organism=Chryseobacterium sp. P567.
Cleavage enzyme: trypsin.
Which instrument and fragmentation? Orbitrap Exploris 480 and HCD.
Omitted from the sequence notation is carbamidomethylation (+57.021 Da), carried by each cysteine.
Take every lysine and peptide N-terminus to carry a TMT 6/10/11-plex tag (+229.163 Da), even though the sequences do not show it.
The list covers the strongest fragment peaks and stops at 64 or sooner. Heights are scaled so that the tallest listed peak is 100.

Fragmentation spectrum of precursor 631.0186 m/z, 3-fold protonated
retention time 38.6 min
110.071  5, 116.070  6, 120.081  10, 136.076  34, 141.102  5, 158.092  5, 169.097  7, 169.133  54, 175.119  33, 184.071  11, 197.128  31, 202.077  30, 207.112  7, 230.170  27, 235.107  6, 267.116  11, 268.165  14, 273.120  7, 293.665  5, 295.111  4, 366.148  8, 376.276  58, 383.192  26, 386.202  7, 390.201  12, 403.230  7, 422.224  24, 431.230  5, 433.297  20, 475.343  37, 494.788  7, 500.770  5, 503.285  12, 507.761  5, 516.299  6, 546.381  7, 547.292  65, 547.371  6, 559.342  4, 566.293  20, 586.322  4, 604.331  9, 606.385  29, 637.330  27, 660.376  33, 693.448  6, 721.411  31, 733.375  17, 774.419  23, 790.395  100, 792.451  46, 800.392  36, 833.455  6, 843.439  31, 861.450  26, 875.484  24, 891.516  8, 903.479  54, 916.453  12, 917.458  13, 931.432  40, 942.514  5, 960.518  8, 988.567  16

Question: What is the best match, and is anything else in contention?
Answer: {"CITEGIPVADMVK": 0.99}

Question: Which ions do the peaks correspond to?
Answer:
376.276 → y1
475.343 → y2
606.385 → y3
721.411 → y4
792.451 → y5
891.516 → y6
988.567 → y7
494.788 → y7++
390.201 → b1
503.285 → b2
604.331 → b3
733.375 → b4
790.395 → b5
903.479 → b6
586.322 → b3-H2O
875.484 → a6
268.165 → int. GIP
383.192 → int. PVAD
230.170 → cleaved tag

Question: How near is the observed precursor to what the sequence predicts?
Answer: The theoretical value, m/z 631.0193, yields a relative error of -1.1 ppm.

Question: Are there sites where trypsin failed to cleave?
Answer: None present.

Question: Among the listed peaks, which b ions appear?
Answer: b1, b2, b3, b4, b5 and b6.